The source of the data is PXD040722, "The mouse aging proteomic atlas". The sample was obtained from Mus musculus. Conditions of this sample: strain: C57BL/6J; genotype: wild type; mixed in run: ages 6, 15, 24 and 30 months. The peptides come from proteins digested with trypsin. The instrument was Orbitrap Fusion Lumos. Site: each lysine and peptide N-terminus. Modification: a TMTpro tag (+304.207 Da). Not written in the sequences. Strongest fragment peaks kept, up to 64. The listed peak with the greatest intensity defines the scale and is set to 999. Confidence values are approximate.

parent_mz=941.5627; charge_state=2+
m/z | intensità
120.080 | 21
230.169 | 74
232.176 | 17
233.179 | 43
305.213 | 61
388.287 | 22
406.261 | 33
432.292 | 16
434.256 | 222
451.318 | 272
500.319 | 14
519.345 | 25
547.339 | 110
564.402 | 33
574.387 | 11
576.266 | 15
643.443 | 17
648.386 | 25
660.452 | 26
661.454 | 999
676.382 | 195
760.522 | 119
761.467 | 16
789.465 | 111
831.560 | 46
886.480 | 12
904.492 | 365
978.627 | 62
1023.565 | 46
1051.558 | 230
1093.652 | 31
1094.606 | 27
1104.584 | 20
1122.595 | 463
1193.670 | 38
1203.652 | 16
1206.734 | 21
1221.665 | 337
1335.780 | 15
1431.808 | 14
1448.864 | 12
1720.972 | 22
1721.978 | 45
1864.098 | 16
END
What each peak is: 661.454 is y(3), 1122.595 is b(7), 904.492 is b(5), 1221.665 is b(8), 451.318 is y(1), 1051.558 is b(6), 434.256 is b(1), 676.382 is b(3), 760.522 is y(4), 789.465 is b(4), 547.339 is b(2), 978.627 is y(6), 305.213 is cleaved tag, 1023.565 is a(6), 831.560 is y(5), 1193.670 is a(8), 564.402 is y(2), 406.261 is a(1), 1093.652 is y(7), 1094.606 is a(7), 648.386 is a(3), 519.345 is a(2), 120.080 is imm. F, 1206.734 is y(8), 1104.584 is b(7)-H2O, 643.443 is y(3)-H2O, 761.467 is a(4), 1203.652 is b(8)-H2O, 1335.780 is y(9), 1431.808 is b(10), 886.480 is b(5)-H2O, 1448.864 is y(10)
Peptide: EIELDFAVPLK
Certainty: 0.99
Close rivals: none in contention
Modifications: only the fixed ones | Elemental formula: C76[13C]14H146N14[15N]4O24 | Theoretical neutral mass: 1881.1108 Da | Error: +0.0 ppm | Protein match: Titin (Ttn, A2ASS6) | Organism: Mus musculus